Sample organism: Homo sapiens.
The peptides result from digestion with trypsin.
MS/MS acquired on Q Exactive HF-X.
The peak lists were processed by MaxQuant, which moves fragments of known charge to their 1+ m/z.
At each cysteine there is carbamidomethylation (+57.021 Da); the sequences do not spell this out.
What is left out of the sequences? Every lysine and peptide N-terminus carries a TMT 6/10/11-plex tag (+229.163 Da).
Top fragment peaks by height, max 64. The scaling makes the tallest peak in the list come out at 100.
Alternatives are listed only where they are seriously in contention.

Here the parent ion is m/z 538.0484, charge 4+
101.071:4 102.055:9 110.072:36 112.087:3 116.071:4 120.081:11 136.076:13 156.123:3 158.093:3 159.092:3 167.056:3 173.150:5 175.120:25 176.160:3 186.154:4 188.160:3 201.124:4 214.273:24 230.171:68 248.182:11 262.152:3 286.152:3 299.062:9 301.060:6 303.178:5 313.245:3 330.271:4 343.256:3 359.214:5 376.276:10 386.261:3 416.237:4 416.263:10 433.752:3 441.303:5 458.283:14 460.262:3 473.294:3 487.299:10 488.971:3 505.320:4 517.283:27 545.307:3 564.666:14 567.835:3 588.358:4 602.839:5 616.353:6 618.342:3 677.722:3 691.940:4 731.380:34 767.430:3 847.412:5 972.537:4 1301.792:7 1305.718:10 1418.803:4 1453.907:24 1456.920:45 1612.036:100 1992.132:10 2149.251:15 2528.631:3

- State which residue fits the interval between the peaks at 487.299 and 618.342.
  The residue mass of methionine (M) is 131.040, which matches the gap of 131.043.

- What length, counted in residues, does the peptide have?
  15 residues long.

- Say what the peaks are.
  175.120 (y(1)+ +R); 303.178 (y(2)+ +Q); 416.263 (y(3)+ +L); 487.299 (y(4)+ +A); 618.342 (y(5)+ +M); 847.412 (y(7)+ +DN); 602.839 (y(8)++ +K); 1305.718 (y(9)+ +T); 1418.803 (y(10)+ +L); 359.214 (b(1)+ +E); 460.262 (b(2)+ +T); 517.283 (b(3)+ +G); 616.353 (b(4)+ +V); 731.380 (b(5)+ +D); 158.093 (y(1)-NH3+); 286.152 (y(2)-NH3+); 588.358 (a(4)+); 101.071 (imm(Q)); 102.055 (imm(E)); 112.087 (imm(R-NH3)); 230.171 (intact tag)

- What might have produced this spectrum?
  ETGVDLTKDNMALQR (very high)